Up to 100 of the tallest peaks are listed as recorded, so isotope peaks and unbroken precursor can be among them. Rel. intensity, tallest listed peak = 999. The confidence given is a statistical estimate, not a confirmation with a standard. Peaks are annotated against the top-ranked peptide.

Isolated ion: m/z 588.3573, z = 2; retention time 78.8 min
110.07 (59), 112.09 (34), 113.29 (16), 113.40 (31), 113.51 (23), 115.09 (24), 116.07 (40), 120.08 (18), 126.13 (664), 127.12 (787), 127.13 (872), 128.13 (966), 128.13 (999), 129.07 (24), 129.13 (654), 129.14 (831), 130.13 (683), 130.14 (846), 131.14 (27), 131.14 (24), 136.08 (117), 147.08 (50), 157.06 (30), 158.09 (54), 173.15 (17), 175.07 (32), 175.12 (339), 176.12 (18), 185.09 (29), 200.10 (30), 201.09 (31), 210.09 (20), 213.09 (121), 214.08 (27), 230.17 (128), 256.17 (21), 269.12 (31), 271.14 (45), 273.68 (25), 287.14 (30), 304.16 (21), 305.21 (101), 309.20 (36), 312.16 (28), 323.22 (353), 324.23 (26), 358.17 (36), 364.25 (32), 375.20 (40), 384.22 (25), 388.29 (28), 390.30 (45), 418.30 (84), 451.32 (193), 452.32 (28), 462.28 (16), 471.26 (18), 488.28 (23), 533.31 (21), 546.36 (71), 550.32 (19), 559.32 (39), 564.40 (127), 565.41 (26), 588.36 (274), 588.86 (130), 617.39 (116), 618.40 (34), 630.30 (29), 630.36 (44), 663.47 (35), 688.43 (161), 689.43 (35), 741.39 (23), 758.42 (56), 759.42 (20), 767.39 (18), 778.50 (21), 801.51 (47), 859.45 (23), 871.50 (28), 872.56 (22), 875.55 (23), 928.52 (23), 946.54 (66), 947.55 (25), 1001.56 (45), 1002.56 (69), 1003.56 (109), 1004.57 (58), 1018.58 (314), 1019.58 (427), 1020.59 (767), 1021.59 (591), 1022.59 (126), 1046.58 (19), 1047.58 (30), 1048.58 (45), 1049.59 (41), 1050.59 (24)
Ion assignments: y1 (175.12), y2 (304.16), y3 (375.20), y4 (488.28), y5 (559.32), y6 (630.36), y7 (758.42), b1 (418.30), b2 (546.36), b3 (617.39), b4 (688.43), b5 (801.51), b6 (872.56), y1-NH3 (158.09), y2-NH3 (287.14), y3-NH3 (358.17), y4-NH3 (471.26), y7-NH3 (741.39), a1 (390.30), precursor++ (588.36), internal AAL (256.17), internal QAA (271.14), internal QAAL (384.22), R-NH3 immonium (112.09), intact tag (305.21), tag reporter (126.13), tag reporter (127.12), tag reporter (127.13), tag reporter (128.13), tag reporter (128.13), tag reporter (129.13), tag reporter (129.14), tag reporter (130.13), tag reporter (130.14), tag reporter (131.14), tag reporter (131.14), y1 iso1 (176.12), precursor++ iso1 (588.86), b3 iso1 (618.40), b4 iso1 (689.43), y7 iso1 (759.42)
First choice: (tmtpro)-LQAALAER (99%)
Modifications: a TMTpro tag on the N-terminus; Cleavages seen: 7 of 7; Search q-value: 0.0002; Protein: Tubulin-specific chaperone C (TBCC, Q15814); Protein positions: 120-127; Protein's organism: Homo sapiens; Neutral mass: 1174.700 Da; Residues the ladder does not order: none

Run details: Material from Homo sapiens was analysed. Digestion was done with trypsin. The measurements used Orbitrap Exploris 480 as the mass spectrometer and HCD for fragmentation.